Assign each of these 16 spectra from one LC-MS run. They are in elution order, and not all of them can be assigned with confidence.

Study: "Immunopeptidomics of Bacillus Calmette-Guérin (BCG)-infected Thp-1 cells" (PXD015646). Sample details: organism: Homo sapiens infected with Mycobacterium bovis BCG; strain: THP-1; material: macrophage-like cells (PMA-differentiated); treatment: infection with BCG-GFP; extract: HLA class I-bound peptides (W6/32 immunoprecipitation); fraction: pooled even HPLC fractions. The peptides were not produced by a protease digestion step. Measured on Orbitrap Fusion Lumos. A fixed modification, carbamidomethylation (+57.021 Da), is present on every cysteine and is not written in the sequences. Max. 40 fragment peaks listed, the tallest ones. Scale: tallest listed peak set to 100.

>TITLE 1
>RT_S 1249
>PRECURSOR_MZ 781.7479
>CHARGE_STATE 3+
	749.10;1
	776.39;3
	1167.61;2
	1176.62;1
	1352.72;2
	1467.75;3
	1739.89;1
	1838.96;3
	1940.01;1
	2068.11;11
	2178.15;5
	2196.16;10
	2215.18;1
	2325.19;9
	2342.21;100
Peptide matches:
* PKRKSPENTEGKDGSKVTKQE (90%)
Calculated mass: 2342.2190 Da
Labelled peaks:
y(11) 1176.62
b(10) 1167.61
b(12) +GK 1352.72
b(13) +D 1467.75
b(16) +GSK 1739.89
b(17) +V 1838.96
b(18) +T 1940.01
b(19) +K 2068.11
b(20) +Q 2196.16
b(20)-H2O 2178.15

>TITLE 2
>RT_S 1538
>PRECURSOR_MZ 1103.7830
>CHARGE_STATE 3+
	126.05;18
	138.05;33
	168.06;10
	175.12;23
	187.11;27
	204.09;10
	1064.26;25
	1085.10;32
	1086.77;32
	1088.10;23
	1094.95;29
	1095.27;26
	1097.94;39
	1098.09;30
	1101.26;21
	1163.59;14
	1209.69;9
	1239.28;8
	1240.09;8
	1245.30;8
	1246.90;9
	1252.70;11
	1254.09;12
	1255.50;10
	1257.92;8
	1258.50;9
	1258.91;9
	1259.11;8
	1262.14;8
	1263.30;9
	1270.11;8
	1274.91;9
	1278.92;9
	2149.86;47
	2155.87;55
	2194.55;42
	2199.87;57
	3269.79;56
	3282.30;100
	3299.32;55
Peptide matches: not identified

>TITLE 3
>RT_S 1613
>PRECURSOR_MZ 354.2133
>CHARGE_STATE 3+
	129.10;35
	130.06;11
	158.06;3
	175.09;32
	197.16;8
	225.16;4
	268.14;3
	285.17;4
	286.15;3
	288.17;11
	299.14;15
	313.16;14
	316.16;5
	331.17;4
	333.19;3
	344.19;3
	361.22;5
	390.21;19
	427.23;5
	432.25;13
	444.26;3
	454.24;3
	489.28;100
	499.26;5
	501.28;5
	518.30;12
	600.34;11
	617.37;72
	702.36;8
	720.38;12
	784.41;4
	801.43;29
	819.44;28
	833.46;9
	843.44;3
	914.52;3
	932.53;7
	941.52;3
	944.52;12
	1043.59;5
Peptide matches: unidentified

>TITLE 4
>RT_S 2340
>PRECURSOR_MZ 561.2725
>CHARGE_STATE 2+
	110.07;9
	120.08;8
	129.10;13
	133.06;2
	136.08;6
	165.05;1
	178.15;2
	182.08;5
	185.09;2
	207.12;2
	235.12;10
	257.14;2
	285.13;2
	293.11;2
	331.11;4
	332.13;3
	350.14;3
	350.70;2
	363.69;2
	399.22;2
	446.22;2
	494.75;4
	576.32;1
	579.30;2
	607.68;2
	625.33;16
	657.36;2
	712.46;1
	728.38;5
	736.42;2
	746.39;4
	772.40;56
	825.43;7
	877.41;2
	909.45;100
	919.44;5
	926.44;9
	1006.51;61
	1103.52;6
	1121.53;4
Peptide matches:
* DPHDPHKIY (90%)
Calculated mass: 1120.5302 Da
Labelled peaks:
y(1) +Y 182.08
y(6) 772.40
y(7) +H 909.45
y(8) +P 1006.51
b(3) +DPH 350.14
y(7)-H2O++ 446.22
y(8)-H2O++ 494.75
b(3)-H2O 332.13
a(2) 185.09
precursor 1121.53
PH-CO internal 207.12
PH internal 235.12
imm. H 110.07
imm. Y 136.08

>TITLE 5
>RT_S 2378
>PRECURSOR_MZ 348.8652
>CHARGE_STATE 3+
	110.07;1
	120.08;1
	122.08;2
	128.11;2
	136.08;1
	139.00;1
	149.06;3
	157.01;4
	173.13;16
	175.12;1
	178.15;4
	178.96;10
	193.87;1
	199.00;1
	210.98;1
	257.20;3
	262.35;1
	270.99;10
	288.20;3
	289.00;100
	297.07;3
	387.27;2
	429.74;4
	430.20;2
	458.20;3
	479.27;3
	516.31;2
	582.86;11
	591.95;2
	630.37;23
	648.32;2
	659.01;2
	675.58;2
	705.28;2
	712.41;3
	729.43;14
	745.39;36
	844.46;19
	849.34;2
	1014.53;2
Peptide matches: no peptide assigned

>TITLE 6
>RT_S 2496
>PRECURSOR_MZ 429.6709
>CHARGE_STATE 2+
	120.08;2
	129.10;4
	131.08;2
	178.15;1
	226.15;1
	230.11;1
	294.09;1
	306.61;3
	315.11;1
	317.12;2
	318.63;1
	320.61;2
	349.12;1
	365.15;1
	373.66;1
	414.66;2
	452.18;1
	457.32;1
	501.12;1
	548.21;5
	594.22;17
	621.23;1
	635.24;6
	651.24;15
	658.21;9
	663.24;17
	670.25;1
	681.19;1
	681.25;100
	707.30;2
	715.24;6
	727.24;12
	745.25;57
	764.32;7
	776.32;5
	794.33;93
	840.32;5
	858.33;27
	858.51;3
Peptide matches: unassigned

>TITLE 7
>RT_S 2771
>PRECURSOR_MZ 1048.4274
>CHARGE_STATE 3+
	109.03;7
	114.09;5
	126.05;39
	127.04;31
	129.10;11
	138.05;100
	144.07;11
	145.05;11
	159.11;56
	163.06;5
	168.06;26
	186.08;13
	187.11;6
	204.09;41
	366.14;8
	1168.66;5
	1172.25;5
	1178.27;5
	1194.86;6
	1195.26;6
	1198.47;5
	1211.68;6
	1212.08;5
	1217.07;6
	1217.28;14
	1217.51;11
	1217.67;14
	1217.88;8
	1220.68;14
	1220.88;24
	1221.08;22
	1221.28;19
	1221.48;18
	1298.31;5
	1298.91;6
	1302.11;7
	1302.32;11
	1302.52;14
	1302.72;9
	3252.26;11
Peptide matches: not identified

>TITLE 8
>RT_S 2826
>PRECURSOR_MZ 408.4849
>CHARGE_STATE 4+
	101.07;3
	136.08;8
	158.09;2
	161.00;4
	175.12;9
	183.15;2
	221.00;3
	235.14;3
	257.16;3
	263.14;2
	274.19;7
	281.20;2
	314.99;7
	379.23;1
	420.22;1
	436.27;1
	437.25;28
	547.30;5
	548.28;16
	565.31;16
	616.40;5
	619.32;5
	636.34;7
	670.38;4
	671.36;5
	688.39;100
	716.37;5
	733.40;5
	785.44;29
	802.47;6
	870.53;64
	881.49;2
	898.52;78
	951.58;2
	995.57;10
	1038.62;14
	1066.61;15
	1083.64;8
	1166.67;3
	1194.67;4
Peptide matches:
* IRRFDPIPAQYVR (99%)
Calculated mass: 1629.9103 Da
Labelled peaks:
y(1) +R 175.12
y(2) +V 274.19
y(3) +Y 437.25
y(4) +Q 565.31
y(5) +A 636.34
y(6) +P 733.40
b(5) 688.39
b(6) +P 785.44
b(7) +I 898.52
b(8) +P 995.57
b(9) +A 1066.61
b(10) +Q 1194.67
y(1)-NH3 158.09
y(2)-NH3 257.16
y(3)-NH3 420.22
y(4)-H2O 547.30
y(4)-NH3 548.28
y(5)-NH3 619.32
y(6)-NH3 716.37
b(5)-H2O 670.38
b(5)-NH3 671.36
b(7)-NH3 881.49
a(7) 870.53
a(9) 1038.62
a(10) 1166.67
YV-CO internal 235.14
YV internal 263.14
imm. Q 101.07
imm. Y 136.08

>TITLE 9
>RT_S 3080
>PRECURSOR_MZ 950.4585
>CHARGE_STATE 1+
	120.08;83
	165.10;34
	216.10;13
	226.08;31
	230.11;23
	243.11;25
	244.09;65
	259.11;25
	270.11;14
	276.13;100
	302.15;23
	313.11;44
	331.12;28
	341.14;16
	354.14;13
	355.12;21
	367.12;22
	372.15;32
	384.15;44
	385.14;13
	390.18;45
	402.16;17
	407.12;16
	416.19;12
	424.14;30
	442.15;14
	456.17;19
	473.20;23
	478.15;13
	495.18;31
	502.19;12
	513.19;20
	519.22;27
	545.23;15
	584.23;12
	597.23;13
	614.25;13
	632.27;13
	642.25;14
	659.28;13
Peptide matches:
* FQNETGIAA (65%)
* FQNESAAAL (10%)
* something else (25%)
Labelled peaks under the best match:
b(2) +FQ 276.13
b(3) +N 390.18
b(4) +E 519.22
b(4)-NH3 502.19
b(6)-H2O 659.28
QNE-H2O internal 354.14
QNE internal 372.15
NETG internal 402.16
QNET internal 473.20
imm. F 120.08

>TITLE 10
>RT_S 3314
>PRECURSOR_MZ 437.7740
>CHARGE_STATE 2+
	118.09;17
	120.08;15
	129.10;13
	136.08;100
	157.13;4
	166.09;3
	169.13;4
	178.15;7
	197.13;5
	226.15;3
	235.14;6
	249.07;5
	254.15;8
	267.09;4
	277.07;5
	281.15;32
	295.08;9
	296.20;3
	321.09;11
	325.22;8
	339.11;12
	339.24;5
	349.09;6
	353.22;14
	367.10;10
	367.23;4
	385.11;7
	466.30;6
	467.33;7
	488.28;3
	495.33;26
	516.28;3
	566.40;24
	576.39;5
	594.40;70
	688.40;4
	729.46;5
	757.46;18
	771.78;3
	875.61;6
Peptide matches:
* KLGPVVYV (70%)
* something else (30%)
Labelled peaks:
y(1) +V 118.09
y(2) +Y 281.15
b(5) 495.33
b(6) +V 594.40
b(7) +Y 757.46
b(6)-H2O 576.39
a(5) 467.33
a(6) 566.40
a(7) 729.46
PV-CO internal 169.13
PV internal 197.13
GPV internal 254.15
PVV internal 296.20
GPVV internal 353.22
LGPV internal 367.23
imm. Y 136.08

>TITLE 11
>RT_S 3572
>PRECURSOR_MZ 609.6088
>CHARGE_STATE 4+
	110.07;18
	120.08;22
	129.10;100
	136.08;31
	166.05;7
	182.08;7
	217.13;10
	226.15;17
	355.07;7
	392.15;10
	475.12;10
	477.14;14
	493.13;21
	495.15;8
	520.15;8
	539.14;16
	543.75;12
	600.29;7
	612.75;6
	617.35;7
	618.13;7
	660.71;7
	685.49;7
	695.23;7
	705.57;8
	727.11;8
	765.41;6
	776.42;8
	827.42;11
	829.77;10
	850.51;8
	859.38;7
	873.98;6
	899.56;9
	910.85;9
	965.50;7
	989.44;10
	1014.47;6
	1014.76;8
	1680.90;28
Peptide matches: no reliable match

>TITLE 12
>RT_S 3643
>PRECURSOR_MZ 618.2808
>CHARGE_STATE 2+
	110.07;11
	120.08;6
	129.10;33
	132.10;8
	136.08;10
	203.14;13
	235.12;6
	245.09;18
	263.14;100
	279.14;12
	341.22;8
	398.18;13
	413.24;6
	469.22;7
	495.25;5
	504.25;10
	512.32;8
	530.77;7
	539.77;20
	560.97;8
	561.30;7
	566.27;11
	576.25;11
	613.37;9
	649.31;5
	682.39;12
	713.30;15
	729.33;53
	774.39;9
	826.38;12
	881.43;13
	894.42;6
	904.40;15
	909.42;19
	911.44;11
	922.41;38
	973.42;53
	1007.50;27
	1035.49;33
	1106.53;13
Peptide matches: unknown

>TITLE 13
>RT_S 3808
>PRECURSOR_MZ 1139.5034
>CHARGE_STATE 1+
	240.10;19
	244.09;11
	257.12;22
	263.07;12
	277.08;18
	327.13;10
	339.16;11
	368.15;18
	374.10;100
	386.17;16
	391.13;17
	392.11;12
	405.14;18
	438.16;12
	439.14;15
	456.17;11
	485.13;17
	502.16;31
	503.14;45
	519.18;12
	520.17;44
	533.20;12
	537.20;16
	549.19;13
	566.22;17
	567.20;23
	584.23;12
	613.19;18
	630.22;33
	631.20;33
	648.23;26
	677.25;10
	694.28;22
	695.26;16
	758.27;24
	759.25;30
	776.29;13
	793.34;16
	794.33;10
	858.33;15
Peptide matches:
* QDM(ox)EQQVVF (95%)
Calculated mass: 1138.4965 Da
Labelled peaks:
b(2) +QD 244.09
b(3) +M(ox) 391.13
b(4) +E 520.17
b(5) +Q 648.23
b(6) +Q 776.29
b(3)-CH4SO 327.13
b(4)-CH4SO 456.17
b(4)-H2O 502.16
b(4)-NH3 503.14
b(5)-CH4SO 584.23
b(5)-H2O 630.22
b(5)-NH3 631.20
b(6)-H2O 758.27
b(6)-NH3 759.25
b(7)-NH3 858.33
EQQ-H2O internal 368.15
DM(ox)E-H2O internal 374.10
EQQ internal 386.17
DM(ox)E internal 392.11
M(ox)EQ internal 405.14
M(ox)EQQ internal 533.20

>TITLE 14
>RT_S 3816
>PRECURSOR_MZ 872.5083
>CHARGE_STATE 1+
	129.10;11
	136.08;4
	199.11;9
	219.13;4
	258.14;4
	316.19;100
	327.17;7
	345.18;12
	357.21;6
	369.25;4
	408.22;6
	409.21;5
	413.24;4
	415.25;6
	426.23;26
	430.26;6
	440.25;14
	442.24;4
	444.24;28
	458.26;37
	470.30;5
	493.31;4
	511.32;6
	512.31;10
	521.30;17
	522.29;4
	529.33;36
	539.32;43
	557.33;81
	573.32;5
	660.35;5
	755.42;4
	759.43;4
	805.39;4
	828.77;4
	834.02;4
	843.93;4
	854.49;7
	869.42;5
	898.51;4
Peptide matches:
* VLSTGVPTV (80%)
* LVSGLSPTV (10%)
Labelled peaks under the best match:
y(2) +TV 219.13
y(3) +P 316.19
y(4) +V 415.25
y(6) +TG 573.32
y(7) +S 660.35
b(5) 458.26
b(6) +V 557.33
b(8) +PT 755.42
b(5)-H2O 440.25
b(6)-H2O 539.32
a(5) 430.26
a(6) 529.33
precursor-H2O 854.49
PT internal 199.11
TGV internal 258.14
STGV internal 345.18

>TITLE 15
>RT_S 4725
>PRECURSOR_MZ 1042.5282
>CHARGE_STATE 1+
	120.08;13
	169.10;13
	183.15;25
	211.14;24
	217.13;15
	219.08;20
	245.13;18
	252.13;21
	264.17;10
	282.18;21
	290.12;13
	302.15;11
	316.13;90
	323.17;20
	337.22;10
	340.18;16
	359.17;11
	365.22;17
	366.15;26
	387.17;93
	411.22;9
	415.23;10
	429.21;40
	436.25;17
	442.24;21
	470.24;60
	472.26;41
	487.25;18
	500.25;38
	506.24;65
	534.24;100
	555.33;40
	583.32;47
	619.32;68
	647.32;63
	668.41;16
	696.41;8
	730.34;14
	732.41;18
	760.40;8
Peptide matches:
* IPAM(ox)AFITY (95%)
Calculated mass: 1041.5205 Da
Labelled peaks:
b(2) +IP 211.14
b(3) +A 282.18
b(4) +M(ox) 429.21
b(5) +A 500.25
b(6) +F 647.32
b(7) +I 760.40
b(4)-CH4SO 365.22
b(5)-CH4SO 436.25
b(6)-CH4SO 583.32
b(7)-CH4SO 696.41
a(2) 183.15
a(5) 472.26
a(6) 619.32
a(7) 732.41
imm. F 120.08

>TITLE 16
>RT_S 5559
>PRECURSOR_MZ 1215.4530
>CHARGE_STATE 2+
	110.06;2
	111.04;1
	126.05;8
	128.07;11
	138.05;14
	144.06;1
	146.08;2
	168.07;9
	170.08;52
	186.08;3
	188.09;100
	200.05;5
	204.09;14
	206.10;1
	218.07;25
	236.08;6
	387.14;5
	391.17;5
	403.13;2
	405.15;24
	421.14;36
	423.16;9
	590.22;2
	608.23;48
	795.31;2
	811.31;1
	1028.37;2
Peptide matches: no reliable match